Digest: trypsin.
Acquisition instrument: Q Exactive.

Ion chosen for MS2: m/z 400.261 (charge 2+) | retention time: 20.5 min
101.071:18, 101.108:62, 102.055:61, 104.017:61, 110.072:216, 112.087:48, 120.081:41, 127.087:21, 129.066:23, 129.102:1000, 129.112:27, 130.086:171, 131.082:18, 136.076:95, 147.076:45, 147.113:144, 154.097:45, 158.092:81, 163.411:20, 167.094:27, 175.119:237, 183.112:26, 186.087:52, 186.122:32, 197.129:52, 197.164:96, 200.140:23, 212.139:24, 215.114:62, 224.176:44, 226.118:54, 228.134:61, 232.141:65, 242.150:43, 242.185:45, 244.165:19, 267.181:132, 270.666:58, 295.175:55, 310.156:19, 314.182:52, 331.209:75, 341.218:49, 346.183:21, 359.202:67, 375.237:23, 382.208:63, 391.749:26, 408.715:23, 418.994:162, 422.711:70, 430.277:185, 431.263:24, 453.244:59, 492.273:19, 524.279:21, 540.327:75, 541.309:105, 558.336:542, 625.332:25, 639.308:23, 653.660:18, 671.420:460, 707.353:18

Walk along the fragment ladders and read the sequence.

The 2+ precursor at m/z 400.261 corresponds to a neutral mass of 798.507 Da.

The y series goes from the C-terminus, and its starting value is water plus a proton (19.018):
y1 175.119: +156.101 = R
y2 232.141: +57.022 = G
y3 331.209: +99.068 = V
y4 430.277: +99.068 = V
y5 558.336: +128.059 = Q
y6 671.420: +113.084 = L/I
Between the last y ion and the whole peptide (MH+): 128.09 = K

KLQVVGR is the matched peptide, and its calculated mass is 798.508 Da. The mass differences alone cannot distinguish L from I.

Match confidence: confident
Fragment ions:
  101.07 Imm-Q
  101.11 a1
  112.09 Imm-R-NH3
  129.11 Imm-R
  158.09 y1-NH3
  175.12 y1
  215.11 y2-NH3
  224.18 b2-H2O
  232.14 y2
  242.19 b2
  314.18 y3-NH3
  331.21 y3
  341.22 internal-LQV
  391.75 parent-NH3++
  430.28 y4
  541.31 y5-NH3
  558.34 y5
  671.42 y6